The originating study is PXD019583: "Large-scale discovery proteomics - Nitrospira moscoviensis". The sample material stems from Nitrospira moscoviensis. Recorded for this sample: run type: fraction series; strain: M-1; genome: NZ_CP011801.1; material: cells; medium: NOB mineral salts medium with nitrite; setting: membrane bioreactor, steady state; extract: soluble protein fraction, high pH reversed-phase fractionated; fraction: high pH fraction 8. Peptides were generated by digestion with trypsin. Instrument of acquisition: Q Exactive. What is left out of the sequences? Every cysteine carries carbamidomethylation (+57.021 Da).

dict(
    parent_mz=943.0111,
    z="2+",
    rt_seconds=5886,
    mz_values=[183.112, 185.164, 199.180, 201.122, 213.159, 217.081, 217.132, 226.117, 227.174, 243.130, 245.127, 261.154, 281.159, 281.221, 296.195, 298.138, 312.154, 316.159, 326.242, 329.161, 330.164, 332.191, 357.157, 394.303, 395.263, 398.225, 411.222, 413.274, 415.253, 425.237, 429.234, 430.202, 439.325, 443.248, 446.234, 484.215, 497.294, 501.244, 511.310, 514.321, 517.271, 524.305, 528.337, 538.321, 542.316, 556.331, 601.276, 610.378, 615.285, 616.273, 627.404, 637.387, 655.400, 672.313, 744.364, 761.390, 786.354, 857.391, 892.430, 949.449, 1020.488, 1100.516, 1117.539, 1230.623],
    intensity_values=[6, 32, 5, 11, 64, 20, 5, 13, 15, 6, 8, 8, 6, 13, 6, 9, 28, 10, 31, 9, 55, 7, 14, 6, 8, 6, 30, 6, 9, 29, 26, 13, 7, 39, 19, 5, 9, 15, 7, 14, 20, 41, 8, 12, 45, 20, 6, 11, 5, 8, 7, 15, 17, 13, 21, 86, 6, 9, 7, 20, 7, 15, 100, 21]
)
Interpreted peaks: 183.112 LS-H2O internal | 185.164 a2 | 199.180 LL-CO internal | 201.122 LS internal | 213.159 b2 | 217.081 SE internal | 217.132 PF-CO internal | 226.117 PAG internal | 227.174 LL internal | 245.127 PF internal | 261.154 y2 | 312.154 LSE-H2O internal | 326.242 b3 | 330.164 LSE internal | 332.191 y3 | 357.157 PAGM internal | 395.263 b4-H2O | 413.274 b4 | 443.248 LLSE internal | 446.234 y4 | 501.244 PFANA internal | 514.321 a5 | 517.271 y5 | 524.305 b5-H2O | 542.316 b5 | 601.276 PAGMPF internal | 615.285 PFANAN internal | 627.404 a6 | 637.387 b6-H2O | 655.400 b6 | 744.364 y7-NH3 | 761.390 y7 | 892.430 y8 | 949.449 y9 | 1020.488 y10 | 1100.516 y11-NH3 | 1117.539 y11 | 1230.623 y12
Top candidate: VLLSEILPAGMPFANANK
Assignment confidence: 0.99
Modified residues: none; Elemental formula: C86H141N21O24S; Error: -5.4 ppm; Share of listed intensity explained: 75%; Bonds covered: 14 of 17; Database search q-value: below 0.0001; Protein's organism: Nitrospira moscoviensis; Observed mass: 1884.008 Da